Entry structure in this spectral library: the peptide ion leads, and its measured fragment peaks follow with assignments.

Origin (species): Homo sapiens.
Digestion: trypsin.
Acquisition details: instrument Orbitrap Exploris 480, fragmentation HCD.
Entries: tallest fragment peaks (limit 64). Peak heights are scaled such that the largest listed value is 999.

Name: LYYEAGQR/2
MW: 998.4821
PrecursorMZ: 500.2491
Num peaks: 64
110.07 169
120.08 81
129.10 248
130.09 92
136.08 999 Imm-Y
143.12 67
147.11 160
153.10 67
171.11 124
171.15 266
173.13 162
175.12 400 y1+
181.10 62
185.09 64
185.16 159
187.14 137
189.09 73
197.13 221
199.15 106
199.18 458
201.12 165
204.14 90
213.16 71
215.14 100
217.08 61
226.36 668
227.18 131
249.16 448 a2+
277.16 129 b2+
288.20 844
293.67 99
298.18 91
342.20 569
343.21 125
360.20 65 y3+
367.20 100
383.71 151
431.24 222 y4+
483.25 75
503.30 91
560.28 215 y5+
586.33 541
588.31 99
602.36 70
673.41 146
674.43 68
683.38 505
685.27 61
687.38 102
688.37 110
723.34 834 y6+
732.34 101
771.32 199
772.32 559
782.35 91
784.44 220
787.50 102
800.47 135
802.44 451
816.43 92
850.37 75
885.40 195
886.40 260 y7+
887.42 153
Certainty: 99%

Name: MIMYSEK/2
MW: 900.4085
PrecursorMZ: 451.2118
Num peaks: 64
102.06 318 Imm-E
104.05 396 Imm-M
120.08 113
129.10 650 y1-H2O+
130.09 497 y1-NH3+
133.06 87
136.08 117 Imm-Y
147.11 874 y1+
159.11 59
172.12 249
175.12 132
187.11 83
196.15 621
197.13 340
200.14 70
215.14 65
217.14 840 a2+
224.14 433
225.12 118
225.15 125
226.36 865
240.13 145
244.09 108
244.17 124
245.13 159 b2+
258.15 378 y2-H2O+
267.12 54
270.15 65
276.16 391 y2+
284.16 81
296.20 95
312.68 83
323.21 195
324.19 150
363.19 222 y3+
389.24 163
411.23 66
431.22 58
475.27 72
476.27 93
490.29 223
493.28 173
494.28 226
511.29 107
512.29 158
524.27 72
526.25 198 y4+
527.29 67
545.31 98
559.31 86
577.32 999
606.36 59
607.36 175
624.36 74
625.37 140
657.29 597 y5+
658.27 126
658.39 115
659.38 67
675.30 120
676.39 335
677.39 381
754.42 289
770.37 213 y6+
Certainty: 99%

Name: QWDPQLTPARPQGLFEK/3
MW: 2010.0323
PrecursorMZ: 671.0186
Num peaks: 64
159.09 193 Imm-W
173.13 239
174.16 179
175.12 196
200.14 104
201.12 103
212.10 146
226.12 534 internal PQ
226.34 107
226.37 546
228.14 470
242.15 125 internal QL
258.14 149 y2-H2O+
266.15 439
269.14 147
270.12 265
276.16 130 y2+
287.15 275 a2+
297.13 173 b2-H2O+
298.12 210 b2-NH3+
303.18 162
314.15 106
319.14 103
320.12 138
339.20 138 internal PQL
342.15 402
412.16 361 b3-H2O+
423.23 113 y3+
432.22 129
491.73 157
500.25 116
508.22 111
522.29 111
527.97 302 y14+++
532.27 176
561.26 183
571.82 488 y10++
599.32 240
622.34 470 y11++
632.82 168
645.36 180
665.02 686 precursor-H2O+++
675.31 456
676.32 147
678.89 382 y12++
734.40 171 y13-NH3++
742.92 191 y13++
788.39 201
791.44 999 y14++
818.44 108 y7+
848.96 239 y15++
858.47 109
859.45 145 b15-H2O++
885.40 171
902.44 353
915.53 120
924.47 121
981.47 137
982.46 482
996.53 119
999.49 456
1142.64 578 y10+
1243.68 222 y11+
1356.77 138 y12+
Certainty: 99%

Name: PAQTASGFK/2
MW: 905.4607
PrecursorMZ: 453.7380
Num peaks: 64
101.07 259 Imm-Q
103.04 40
110.07 53
115.09 40
120.08 506 Imm-F
129.10 331 y1-H2O+
130.07 129
130.09 188 y1-NH3+
136.08 409
141.10 792 a2+
147.11 319 y1+
169.10 482 b2+
169.13 41
172.07 55
175.12 54
186.12 40
200.10 43 internal AQ
200.14 91
226.35 123
226.38 199
233.17 136
235.15 125
242.15 42
261.16 48
269.16 42 a3+
294.18 70 y2+
297.16 166 b3+
324.15 208
347.23 56
351.20 123 y3+
360.69 58 y7-H2O++
397.21 125
410.16 40
436.17 46
438.24 203 y4+
444.73 46 precursor-H2O++
445.22 57 precursor-NH3++
458.26 46
475.29 98
509.27 189 y5+
562.32 46
588.37 152
592.29 43
595.33 88
610.32 434 y6+
633.36 50
636.37 41
642.34 49
643.33 102
646.31 69
647.30 70
680.41 57
696.37 147
704.39 42
720.37 151 y7-H2O+
721.35 365 y7-NH3+
735.44 41
738.38 523 y7+
743.28 49
791.41 74 y8-H2O+
792.41 97
793.42 97
802.45 44
809.42 999 y8+
Certainty: 99%